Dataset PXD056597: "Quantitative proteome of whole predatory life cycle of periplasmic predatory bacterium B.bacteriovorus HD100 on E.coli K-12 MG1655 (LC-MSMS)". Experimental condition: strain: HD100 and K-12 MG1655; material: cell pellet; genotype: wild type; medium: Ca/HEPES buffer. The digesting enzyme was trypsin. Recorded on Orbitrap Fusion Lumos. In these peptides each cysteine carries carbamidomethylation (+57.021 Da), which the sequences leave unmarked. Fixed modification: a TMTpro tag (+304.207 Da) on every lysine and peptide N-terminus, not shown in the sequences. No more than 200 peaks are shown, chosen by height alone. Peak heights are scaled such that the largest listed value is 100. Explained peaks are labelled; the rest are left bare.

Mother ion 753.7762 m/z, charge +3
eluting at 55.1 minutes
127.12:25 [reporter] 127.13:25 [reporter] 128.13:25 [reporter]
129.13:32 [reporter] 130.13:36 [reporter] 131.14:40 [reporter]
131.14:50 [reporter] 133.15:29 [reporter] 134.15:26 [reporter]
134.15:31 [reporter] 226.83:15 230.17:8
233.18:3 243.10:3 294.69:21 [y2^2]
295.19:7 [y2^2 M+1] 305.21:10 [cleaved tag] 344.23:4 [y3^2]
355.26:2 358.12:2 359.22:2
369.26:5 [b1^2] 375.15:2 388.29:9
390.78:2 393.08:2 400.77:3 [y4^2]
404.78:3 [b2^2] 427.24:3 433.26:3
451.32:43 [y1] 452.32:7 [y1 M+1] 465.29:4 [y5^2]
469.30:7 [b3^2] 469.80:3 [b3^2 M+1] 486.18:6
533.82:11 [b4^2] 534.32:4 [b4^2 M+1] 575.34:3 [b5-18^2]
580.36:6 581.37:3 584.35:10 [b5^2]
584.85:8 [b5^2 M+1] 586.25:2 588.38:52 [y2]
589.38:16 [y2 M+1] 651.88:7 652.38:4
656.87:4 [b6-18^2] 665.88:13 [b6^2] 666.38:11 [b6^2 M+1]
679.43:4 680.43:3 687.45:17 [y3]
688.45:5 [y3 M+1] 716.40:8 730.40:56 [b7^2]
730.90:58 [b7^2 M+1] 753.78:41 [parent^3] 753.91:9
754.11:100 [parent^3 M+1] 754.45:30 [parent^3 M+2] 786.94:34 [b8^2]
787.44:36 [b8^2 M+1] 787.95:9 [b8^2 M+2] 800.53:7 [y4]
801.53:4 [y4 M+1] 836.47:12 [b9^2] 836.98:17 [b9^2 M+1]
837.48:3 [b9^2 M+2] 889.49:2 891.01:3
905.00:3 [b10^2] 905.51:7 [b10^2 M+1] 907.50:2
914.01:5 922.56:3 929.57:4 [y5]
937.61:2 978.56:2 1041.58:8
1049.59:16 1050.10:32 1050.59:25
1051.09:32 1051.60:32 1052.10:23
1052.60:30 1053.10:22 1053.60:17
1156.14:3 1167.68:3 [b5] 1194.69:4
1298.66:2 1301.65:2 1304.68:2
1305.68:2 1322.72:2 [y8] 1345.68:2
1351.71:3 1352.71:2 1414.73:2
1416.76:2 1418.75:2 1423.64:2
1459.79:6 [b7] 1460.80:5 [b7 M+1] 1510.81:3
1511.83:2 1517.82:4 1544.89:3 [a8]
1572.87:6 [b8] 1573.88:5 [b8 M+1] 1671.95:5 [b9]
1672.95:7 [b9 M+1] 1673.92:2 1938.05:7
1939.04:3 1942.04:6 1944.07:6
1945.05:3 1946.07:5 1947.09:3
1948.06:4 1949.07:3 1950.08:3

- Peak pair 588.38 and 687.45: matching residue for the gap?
  Spacing 99.07 -> valine (V), residue mass 99.07.

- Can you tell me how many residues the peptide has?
  Residues: 11.

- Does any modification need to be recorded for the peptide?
  Modifications to report: none.

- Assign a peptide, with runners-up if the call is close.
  {"KAEETYELVHK": "firm, 99%"}

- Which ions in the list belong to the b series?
  b1, b2, b3, b4, b5, b6, b7, b8, b9 and b10.